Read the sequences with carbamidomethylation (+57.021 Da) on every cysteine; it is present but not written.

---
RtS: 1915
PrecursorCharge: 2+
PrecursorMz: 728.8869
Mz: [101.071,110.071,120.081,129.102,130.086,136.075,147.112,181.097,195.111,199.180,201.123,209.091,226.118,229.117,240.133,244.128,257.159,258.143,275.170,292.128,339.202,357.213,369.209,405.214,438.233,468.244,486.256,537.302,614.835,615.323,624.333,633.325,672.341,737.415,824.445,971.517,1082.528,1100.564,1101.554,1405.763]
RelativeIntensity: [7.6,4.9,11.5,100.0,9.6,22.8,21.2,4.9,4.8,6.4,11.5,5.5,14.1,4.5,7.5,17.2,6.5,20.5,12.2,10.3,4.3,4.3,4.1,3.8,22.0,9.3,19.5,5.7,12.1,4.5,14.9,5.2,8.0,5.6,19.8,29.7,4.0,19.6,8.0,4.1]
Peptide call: KEVELNELEPEK (likely)
Neutral mass: 1455.759 Da
Annotated peaks: 147.112 is y1, 615.323 is y5, 971.517 is y8, 1100.564 is y9, 258.143 is b2, 357.213 is b3, 486.256 is b4, 129.102 is y1-18, 130.086 is y1-17, 1082.528 is y9-18, 240.133 is b2-18, 339.202 is b3-18, 468.244 is b4-18

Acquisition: Source species: Homo sapiens. The sample: strain: 293FT; material: cells; genotype: Flag-TMEM216 expression; treatment: Flag pull-down, bait TMEM216; extract: anti-Flag affinity eluate, SDS-PAGE gel band. Enzyme: trypsin. Spectra were recorded on Q Exactive using HCD fragmentation.